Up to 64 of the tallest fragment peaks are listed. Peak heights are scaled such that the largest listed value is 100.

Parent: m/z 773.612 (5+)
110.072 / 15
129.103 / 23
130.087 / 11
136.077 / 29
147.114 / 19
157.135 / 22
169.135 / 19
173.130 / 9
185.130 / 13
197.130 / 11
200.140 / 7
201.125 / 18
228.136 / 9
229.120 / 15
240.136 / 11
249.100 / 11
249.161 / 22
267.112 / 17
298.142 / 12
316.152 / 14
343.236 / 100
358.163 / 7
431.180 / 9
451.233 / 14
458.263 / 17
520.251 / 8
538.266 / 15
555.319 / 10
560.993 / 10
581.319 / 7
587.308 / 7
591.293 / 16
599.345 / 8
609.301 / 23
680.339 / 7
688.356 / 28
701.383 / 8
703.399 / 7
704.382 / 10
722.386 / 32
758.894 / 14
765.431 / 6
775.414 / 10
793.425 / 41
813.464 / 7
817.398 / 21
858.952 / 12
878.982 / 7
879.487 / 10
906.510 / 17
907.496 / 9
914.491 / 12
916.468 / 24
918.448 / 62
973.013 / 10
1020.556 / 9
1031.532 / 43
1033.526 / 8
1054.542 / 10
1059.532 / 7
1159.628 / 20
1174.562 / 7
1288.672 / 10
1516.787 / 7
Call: ALEHSALAINHKLNLMYIDSIDLEKITETEDPVK (prob. 0.99)
Monoisotopic mass: 3863.0027 Da
From protein: CTP synthase 2 (CTPS2, Q9NRF8)
Position in protein: 320-353
Neutral mass: 3863.024 Da
Peak annotations: y1 (147.114), y3 (343.236), y4 (458.263), y5 (587.308), y6 (688.356), y7 (817.398), y8 (918.448), y9 (1031.532), y10 (1159.628), y11 (1288.672), y12++ (701.383), y13 (1516.787), y13++ (758.894), y15++ (858.952), y16++ (916.468), y17++ (973.013), y18++ (1054.542), b2 (185.130), b4 (451.233), b5 (538.266), b6 (609.301), b7 (722.386), b8 (793.425), b9 (906.510), b10 (1020.556), b15++ (813.464), b16++ (878.982), y1-H2O (129.103), y1-NH3 (130.087), b5-H2O (520.251), b6-H2O (591.293), b7-H2O (704.382), b8-H2O (775.414), a2 (157.135), a8 (765.431), PV-CO internal (169.135), SI-CO internal (173.130), PV internal (197.130), IN-CO internal (200.140), SI internal (201.125), IN internal (228.136), ID internal (229.120), EH-H2O internal (249.100), EH internal (267.112), IDS-H2O internal (298.142), IDS internal (316.152), DLE internal (358.163), DSID internal (431.180), immonium H (110.072), immonium Y (136.077), b16++ M+1 (879.487)

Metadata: Sample species: Homo sapiens. Enzyme: trypsin. Peptide fragmentation: HCD.